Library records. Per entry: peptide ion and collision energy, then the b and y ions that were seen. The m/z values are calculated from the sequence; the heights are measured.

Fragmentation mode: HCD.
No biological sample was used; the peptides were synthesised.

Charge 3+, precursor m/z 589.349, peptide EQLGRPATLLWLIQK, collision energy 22
147.113 ... 19 <y1>
258.108 ... 19 <b2>
275.171 ... 10 <y2>
344.213 ... 26 <y5++>
388.255 ... 21 <y3>
400.755 ... 32 <y6++>
483.772 ... 9 <b9++>
501.340 ... 32 <y4>
687.419 ... 100 <y5>
689.896 ... 13 <b12++>
698.427 ... 60 <y12++>
754.969 ... 94 <y13++>
800.503 ... 63 <y6>

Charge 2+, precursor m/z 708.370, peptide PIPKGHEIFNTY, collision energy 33
182.081 ... 84 <y1>
211.144 ... 100 <b2>
283.129 ... 61 <y2>
397.172 ... 13 <y3>
567.309 ... 16 <b10++>
603.301 ... 27 <y10++>
759.415 ... 14 <b7>
872.499 ... 23 <b8>
1019.567 ... 12 <b9>
1133.610 ... 18 <b10>
1205.595 ... 93 <y10>

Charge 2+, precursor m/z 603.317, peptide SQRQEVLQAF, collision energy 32
166.086 ... 68 <y1>
216.098 ... 3 <b2>
237.123 ... 40 <y2>
315.154 ... 10 <b5++>
364.688 ... 15 <b6++>
365.182 ... 9 <y3>
372.199 ... 7 <b3>
421.230 ... 15 <b7++>
485.259 ... 6 <b8++>
500.258 ... 6 <b4>
520.778 ... 8 <b9++>
629.300 ... 54 <b5>
728.369 ... 100 <b6>
841.453 ... 97 <b7>
969.511 ... 66 <b8>
990.537 ... 3 <y8>
1040.548 ... 13 <b9>

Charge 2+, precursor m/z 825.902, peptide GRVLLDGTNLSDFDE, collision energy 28
148.060 ... 25 <y1>
214.130 ... 7 <b2>
263.087 ... 93 <y2>
313.198 ... 8 <b3>
406.735 ... 2 <b8++>
410.156 ... 45 <y3>
426.282 ... 39 <b4>
463.756 ... 17 <b9++>
520.298 ... 41 <b10++>
525.183 ... 12 <y4>
539.366 ... 64 <b5>
563.814 ... 14 <b11++>
612.215 ... 22 <y5>
621.328 ... 23 <b12++>
654.393 ... 71 <b6>
694.862 ... 7 <b13++>
711.415 ... 11 <b7>
725.299 ... 9 <y6>
752.376 ... 8 <b14++>
812.462 ... 35 <b8>
839.342 ... 4 <y7>
926.505 ... 73 <b9>
997.411 ... 4 <y9>
1039.589 ... 89 <b10>
1112.438 ... 3 <y10>
1126.621 ... 50 <b11>
1241.648 ... 100 <b12>
1388.717 ... 29 <b13>
1503.744 ... 8 <b14>

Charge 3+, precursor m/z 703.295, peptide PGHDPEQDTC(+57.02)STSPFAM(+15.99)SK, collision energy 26
147.113 ... 3 <y1>
155.081 ... 1 <b2>
234.145 ... 8 <y2>
292.140 ... 7 <b3>
300.147 ... 1 <y5++>
317.135 ... 3 <b6++>
348.673 ... 41 <y6++>
381.164 ... 15 <b7++>
392.189 ... 11 <y7++>
407.167 ... 43 <b4>
438.678 ... 32 <b8++>
442.713 ... 1 <y8++>
452.217 ... 12 <y4>
486.229 ... 2 <y9++>
489.202 ... 25 <b9++>
504.220 ... 2 <b5>
566.244 ... 7 <y10++>
569.217 ... 21 <b10++>
599.286 ... 9 <y5>
612.733 ... 9 <b11++>
616.768 ... 2 <y11++>
663.257 ... 4 <b12++>
696.339 ... 100 <y6>
706.773 ... 6 <b13++>
738.311 ... 2 <y13++>
761.321 ... 9 <b7>
783.371 ... 36 <y7>
851.358 ... 5 <y15++>
864.352 ... 1 <b16++>
876.348 ... 13 <b8>
884.418 ... 21 <y8>
971.450 ... 27 <y9>
977.396 ... 11 <b9>
977.401 ... 11 <y17++>
1131.481 ... 11 <y10>
1137.427 ... 5 <b10>
1224.459 ... 3 <b11>
1232.529 ... 3 <y11>
1325.506 ... 2 <b12>
1347.556 ... 2 <y12>
1412.538 ... 2 <b13>

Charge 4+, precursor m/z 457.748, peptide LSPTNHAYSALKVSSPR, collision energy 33
175.119 ... 6 <y1>
201.123 ... 25 <b2>
272.172 ... 7 <y2>
273.156 ... 1 <y5++>
337.203 ... 13 <y6++>
359.204 ... 11 <y3>
393.745 ... 3 <y7++>
429.264 ... 2 <y8++>
439.242 ... 5 <y12+++>
446.236 ... 84 <y4>
472.780 ... 10 <y9++>
477.256 ... 4 <y13+++>
510.939 ... 11 <y14+++>
543.290 ... 24 <y15+++>
545.304 ... 100 <y5>
554.311 ... 10 <y10++>
572.301 ... 8 <y16+++>
589.830 ... 14 <y11++>
658.359 ... 16 <y12++>
673.399 ... 40 <y6>
715.381 ... 9 <y13++>
765.905 ... 9 <y14++>
786.483 ... 9 <y7>
857.520 ... 6 <y8>
944.552 ... 10 <y9>
1042.495 ... 4 <b10>
1107.616 ... 11 <y10>
1178.653 ... 7 <y11>

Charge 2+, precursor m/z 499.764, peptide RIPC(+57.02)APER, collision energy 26
175.119 ... 93 <y1>
270.192 ... 22 <b2>
348.187 ... 3 <b6++>
365.171 ... 16 <y6++>
401.214 ... 3 <y3>
527.276 ... 4 <b4>
598.313 ... 44 <b5>
729.335 ... 55 <y6>
824.408 ... 100 <b7>
842.419 ... 42 <y7>

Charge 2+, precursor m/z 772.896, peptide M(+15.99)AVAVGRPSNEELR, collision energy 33
175.119 ... 49 <y1>
219.080 ... 14 <b2>
288.203 ... 100 <y2>
318.148 ... 25 <b3>
389.185 ... 14 <b4>
417.246 ... 25 <y3>
529.273 ... 6 <y9++>
663.860 ... 7 <y12++>
699.378 ... 14 <y13++>
701.376 ... 12 <b7>
844.416 ... 63 <y7>
1257.589 ... 23 <b12>